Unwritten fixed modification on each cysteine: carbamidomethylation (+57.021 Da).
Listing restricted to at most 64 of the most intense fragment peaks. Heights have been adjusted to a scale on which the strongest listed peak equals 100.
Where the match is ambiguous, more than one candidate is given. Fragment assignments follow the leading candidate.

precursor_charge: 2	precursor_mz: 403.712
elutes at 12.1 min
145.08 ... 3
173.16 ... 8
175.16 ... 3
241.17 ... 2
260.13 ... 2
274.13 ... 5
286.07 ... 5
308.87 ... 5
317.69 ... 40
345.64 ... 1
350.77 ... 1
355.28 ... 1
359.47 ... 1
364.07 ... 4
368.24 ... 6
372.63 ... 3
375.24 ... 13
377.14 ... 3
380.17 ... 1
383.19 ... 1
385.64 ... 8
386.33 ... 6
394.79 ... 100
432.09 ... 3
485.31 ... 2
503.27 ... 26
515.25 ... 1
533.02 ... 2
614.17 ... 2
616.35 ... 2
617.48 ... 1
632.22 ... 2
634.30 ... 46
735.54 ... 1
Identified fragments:
a(2)	145.08
b(2)	173.16
y(1)	175.16
y(2)	274.13
b(3)-H2O	286.07
y(5)^2+	317.69
y(6)^2+	368.24
y(3)	375.24
p-H2O^2+	394.79
b(4)	432.09
y(4)	503.27
b(6)-H2O	614.17
y(5)-H2O	616.35
b(6)	632.22
y(5)	634.30
Peptide call: ATMQTVR (confidence 99%)
Chemical formula: C32H59N11O11S; Calculated mass: 805.4116 Da; Matched intensity: 84%; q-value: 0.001; From protein: Inositol polyphosphate-5-phosphatase A (Inpp5a, Q7TNC9); Position in protein: 250-256; Taxon: Mus musculus; Precursor neutral mass: 805.409 Da; Stretches of unproven order: none

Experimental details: The sample originates from Mus musculus. Cerebellar P2 fractions solubilized in deoxycholate/NP-40/SDS, immunoprecipitated with anti-mGlu1α antibodies on Protein-A Dynabeads, short SDS-PAGE, in-gel trypsin digestion; nano-LC C18, LTQ Orbitrap XL, data-dependent top-10 CID, Sequest search. Peptides were produced with trypsin as the protease. For these spectra the fragmentation method was CID. The fragment scans are low resolution (about ±0.5 m/z).